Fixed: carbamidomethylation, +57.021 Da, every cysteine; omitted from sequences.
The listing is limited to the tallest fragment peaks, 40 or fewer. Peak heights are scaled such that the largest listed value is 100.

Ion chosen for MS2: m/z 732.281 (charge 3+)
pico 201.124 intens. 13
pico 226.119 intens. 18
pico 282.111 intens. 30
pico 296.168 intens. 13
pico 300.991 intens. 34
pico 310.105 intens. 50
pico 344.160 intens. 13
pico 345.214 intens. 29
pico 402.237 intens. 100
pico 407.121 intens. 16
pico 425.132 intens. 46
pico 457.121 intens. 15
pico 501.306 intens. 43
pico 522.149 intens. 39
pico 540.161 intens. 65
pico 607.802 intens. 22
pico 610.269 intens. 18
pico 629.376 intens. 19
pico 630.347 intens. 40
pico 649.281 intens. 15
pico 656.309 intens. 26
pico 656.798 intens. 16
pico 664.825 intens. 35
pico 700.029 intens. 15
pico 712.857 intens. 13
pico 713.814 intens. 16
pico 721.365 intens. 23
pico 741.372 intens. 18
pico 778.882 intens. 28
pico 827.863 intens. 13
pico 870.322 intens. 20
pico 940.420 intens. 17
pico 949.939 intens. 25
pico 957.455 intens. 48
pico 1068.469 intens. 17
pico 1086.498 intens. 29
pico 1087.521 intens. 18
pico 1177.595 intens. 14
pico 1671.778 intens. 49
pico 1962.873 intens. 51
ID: ES(ph)EDDLNKES(ph)EEEVGPTK, probability 99%
Modified residues: phosphorylation on S2 and phosphorylation on S10
Formula: C82H133N21O45P2
Theoretical neutral mass: 2193.8240 Da
Intensity explained: 45%
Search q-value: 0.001
Source protein: 17S U2 SnRNP complex component HTATSF1 (HTATSF1, O43719)
Protein positions: 520-537
Organism: Homo sapiens
Peak labels: y(3) = 345.214; y(4) = 402.237; y(5) = 501.306; y(6) = 630.347; y(11)^2+ = 656.798; y(12)^2+ = 713.814; y(14)^2+ = 827.863; y(7)-18 = 741.372; y(9)-98 = 957.455; y(10)-98 = 1086.498; y(11)-98^2+ = 607.802; y(12)-98^2+ = 664.825; y(13)-98^2+ = 721.365; y(14)-98^2+ = 778.882; y(15)-98 = 1671.778

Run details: The sample originates from Homo sapiens. Proteins were proteolysed with trypsin. The mass spectrometer was Q Exactive HF-X. Fragments with a clear isotope pattern were recalculated as singly charged ions.